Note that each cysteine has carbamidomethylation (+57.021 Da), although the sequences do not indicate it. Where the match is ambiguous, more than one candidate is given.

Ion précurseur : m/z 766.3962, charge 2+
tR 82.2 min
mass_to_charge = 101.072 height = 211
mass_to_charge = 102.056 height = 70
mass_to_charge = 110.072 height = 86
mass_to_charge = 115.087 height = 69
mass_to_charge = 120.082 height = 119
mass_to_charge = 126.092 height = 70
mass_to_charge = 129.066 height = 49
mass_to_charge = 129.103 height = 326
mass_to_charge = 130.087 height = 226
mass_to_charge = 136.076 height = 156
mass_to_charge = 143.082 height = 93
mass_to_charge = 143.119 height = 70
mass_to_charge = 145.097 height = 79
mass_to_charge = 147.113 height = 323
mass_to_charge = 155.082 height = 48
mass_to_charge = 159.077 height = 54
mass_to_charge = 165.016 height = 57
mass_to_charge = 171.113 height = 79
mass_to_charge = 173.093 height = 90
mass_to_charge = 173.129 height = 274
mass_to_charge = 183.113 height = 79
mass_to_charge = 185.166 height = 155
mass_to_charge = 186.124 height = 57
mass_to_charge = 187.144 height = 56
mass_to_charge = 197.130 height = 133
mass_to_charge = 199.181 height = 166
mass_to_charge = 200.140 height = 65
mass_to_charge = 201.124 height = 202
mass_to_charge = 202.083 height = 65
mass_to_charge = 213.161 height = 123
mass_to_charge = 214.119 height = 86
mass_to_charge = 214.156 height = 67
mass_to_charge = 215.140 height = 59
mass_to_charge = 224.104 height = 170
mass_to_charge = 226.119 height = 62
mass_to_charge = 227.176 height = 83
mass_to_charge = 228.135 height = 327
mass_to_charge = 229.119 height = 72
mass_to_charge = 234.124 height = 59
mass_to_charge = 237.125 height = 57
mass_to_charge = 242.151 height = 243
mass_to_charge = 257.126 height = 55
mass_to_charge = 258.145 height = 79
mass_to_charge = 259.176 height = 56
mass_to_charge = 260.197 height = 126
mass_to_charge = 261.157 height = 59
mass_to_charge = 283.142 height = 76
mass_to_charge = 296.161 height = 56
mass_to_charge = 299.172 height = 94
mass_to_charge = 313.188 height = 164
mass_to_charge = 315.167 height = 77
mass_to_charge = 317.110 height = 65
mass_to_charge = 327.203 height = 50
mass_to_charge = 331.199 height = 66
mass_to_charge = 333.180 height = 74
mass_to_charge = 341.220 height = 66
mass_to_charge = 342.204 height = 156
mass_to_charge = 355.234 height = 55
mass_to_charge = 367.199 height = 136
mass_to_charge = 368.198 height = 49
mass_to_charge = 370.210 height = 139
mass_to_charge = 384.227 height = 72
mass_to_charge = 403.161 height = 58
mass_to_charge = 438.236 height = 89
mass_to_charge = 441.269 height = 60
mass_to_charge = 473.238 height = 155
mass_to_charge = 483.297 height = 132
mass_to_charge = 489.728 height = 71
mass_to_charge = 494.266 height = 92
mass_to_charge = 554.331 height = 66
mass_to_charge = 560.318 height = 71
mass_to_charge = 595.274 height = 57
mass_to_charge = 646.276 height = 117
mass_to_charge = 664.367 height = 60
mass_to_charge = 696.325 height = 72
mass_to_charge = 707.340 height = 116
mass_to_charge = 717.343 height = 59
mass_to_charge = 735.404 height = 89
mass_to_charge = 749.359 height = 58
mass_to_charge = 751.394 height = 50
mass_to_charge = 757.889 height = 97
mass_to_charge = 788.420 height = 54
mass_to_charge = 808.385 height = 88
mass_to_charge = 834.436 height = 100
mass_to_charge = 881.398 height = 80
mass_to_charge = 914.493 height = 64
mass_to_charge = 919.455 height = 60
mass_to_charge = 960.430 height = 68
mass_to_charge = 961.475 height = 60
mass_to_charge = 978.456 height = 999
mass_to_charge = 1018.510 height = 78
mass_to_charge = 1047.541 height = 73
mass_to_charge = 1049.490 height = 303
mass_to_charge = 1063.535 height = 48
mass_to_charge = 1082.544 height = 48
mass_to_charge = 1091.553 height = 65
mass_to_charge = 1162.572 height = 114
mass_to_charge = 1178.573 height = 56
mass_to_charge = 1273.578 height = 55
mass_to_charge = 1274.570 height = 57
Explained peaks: 101.072 (Imm-Q); 102.056 (Imm-E); 115.087 (a2); 120.082 (Imm-F); 129.103 (y1-18); 130.087 (y1-17); 143.082 (b2); 147.113 (y1); 214.156 (a3); 226.119 (internal-APG); 242.151 (b3); 258.145 (y2-18); 283.142 (internal-PGQ); 299.172 (internal-AVQ); 313.188 (internal-QLA); 315.167 (y3-18); 333.180 (y3); 341.220 (internal-VQL); 370.210 (b4); 483.297 (b5); 489.728 (y9(2+)); 554.331 (b6); 595.274 (y5); 696.325 (y6); 757.889 (precursor-17(2+)); 881.398 (y8); 978.456 (y9); 1049.490 (y10); 1162.572 (y11)
Putative peptide: AAVQLAPGQTFDGEK
Certainty: secure
PTMs: none
Elemental formula: C67H106N18O23
Matched intensity: 43%
Protein match: Long-chain fatty acid transport protein 5 (SLC27A5, Q9Y2P5)
Protein positions: 597-611
Measured neutral mass: 1530.778 Da
Order taken from the database: G8-Q9, F11-D12, G13-E14

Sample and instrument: Sample organism: Homo sapiens. Experimental condition: method: Q Exactive, LC-MS/MS. MS/MS fragmentation: HCD.